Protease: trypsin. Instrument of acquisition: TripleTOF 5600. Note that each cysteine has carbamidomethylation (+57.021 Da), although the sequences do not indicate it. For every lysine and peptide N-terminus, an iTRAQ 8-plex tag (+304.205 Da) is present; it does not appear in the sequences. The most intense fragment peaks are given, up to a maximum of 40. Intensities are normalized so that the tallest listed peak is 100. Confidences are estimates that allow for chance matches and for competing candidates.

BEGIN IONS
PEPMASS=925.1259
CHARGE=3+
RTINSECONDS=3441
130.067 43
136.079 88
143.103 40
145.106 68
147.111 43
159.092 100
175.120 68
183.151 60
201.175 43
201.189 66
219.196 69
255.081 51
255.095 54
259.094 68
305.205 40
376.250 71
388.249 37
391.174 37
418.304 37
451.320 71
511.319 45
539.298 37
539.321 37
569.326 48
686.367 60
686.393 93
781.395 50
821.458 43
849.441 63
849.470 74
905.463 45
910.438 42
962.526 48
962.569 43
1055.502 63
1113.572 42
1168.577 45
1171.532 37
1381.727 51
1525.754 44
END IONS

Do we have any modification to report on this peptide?
No, nothing to report.

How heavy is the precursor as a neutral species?
A neutral mass of 2772.356 Da follows from (m/z − 1.00728) × 3.

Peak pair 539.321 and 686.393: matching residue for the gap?
The gap comes to 147.072. The residue that fits is phenylalanine (F), residue mass 147.068.

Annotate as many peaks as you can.
y1 +R	175.120
y6	781.395
y7 +E	910.438
y9 +NF	1171.532
b1 +A	376.250
b2 +Y	539.321
b3 +F	686.393
b4 +Y	849.441
b5 +L	962.526
a2	511.319
a4	821.458
imm. Y	136.079
imm. W	159.092

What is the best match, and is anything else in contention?
1. AYFYLWDEPLNFEQYDSLR 99%

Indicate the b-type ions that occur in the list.
b1, b2, b3, b4 and b5.